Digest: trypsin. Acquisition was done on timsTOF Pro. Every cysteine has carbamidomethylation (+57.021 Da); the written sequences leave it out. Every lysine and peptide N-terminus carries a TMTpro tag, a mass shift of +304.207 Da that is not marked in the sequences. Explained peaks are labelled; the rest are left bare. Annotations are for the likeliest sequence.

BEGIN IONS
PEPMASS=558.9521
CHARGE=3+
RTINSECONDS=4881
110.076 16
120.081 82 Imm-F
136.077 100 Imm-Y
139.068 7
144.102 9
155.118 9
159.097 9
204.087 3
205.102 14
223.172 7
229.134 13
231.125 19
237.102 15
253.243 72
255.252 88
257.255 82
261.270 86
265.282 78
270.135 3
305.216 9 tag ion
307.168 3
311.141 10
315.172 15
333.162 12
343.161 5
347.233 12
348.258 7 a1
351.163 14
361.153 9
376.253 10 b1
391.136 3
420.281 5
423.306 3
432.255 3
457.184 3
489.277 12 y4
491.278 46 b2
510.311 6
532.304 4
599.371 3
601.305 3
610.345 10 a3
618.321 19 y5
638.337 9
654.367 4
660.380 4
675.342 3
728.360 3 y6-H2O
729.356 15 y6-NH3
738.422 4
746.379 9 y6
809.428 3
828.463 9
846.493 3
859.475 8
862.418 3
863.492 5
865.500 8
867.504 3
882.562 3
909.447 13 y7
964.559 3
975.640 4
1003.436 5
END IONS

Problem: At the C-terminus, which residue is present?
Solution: R, arginine.

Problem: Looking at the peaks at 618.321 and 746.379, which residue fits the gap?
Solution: The separation is 128.058, consistent with glutamine (Q) at residue mass 128.059.

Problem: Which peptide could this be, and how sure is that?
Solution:
  ADFQYQESNLR | 99%

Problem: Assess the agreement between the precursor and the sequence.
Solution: A theoretical m/z of 558.9517 puts the error at +0.6 ppm.

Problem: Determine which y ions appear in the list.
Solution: y4, y5, y6 and y7.